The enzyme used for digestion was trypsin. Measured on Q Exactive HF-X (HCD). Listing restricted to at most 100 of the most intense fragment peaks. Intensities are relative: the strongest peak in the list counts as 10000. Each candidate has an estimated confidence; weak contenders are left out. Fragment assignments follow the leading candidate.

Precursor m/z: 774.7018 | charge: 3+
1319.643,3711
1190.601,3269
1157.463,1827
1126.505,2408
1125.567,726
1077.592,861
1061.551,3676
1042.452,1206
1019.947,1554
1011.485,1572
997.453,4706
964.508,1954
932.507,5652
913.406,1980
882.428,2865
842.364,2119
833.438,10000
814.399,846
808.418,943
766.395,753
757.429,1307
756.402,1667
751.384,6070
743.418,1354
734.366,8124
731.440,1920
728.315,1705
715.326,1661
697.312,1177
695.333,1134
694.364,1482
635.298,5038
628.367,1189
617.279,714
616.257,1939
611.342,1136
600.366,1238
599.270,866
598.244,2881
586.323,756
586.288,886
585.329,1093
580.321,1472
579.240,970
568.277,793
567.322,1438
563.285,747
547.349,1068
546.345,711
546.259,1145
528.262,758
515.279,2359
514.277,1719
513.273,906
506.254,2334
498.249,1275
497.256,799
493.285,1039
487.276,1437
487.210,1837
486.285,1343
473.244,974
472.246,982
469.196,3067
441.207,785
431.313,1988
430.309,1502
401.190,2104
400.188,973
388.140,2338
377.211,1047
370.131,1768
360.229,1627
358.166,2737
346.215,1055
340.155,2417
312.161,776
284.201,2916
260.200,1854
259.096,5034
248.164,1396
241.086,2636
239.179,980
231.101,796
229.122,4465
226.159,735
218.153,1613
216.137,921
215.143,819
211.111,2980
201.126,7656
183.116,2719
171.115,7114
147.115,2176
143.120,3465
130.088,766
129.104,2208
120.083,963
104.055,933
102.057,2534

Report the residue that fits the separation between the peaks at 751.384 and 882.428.
The distance between the peaks is 131.044, which fits the residue mass of methionine (M), 131.040.

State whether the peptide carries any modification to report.
No reportable modification.

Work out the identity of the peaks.
147.115: y1 +K | 218.153: y2 +A | 346.215: y3 +Q | 493.285: y4 +F | 580.321: y5 +S | 694.364: y6 +N | 751.384: y7 +G | 882.428: y8 +M | 997.453: y9 +D | 1126.505: y10 +E | 599.270: y11^2 +A | 1019.947: y18^2 | 171.115: b2 +AV | 284.201: b3 +I | 377.211: b7^2 | 506.254: b9^2 +EE | 1125.567: b10 +N | 563.285: b10^2 | 129.104: y1-H2O | 130.088: y1-NH3 | 201.126: y2-NH3 | 734.366: y7-NH3 | 497.256: b9-H2O^2 | 143.120: a2 | 370.131: int(EEE-H2O) | 388.140: int(EEE) | 728.315: int(PKDEEE) | 102.057: imm(E) | 104.055: imm(M) | 120.083: imm(F)

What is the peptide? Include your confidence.
AVIPKDEEENAEDMGNSFQAK
Chance of being right: 0.99
Other candidates: nothing close
Further peaks fit a co-eluting peptide: SKQEIGVIGM[+15.9949]GVMGK [z=2] - 216.137: b2 | 473.244: b4 | 695.333: y7 | 808.418: y8 | 964.508: y10 | 1077.592: y11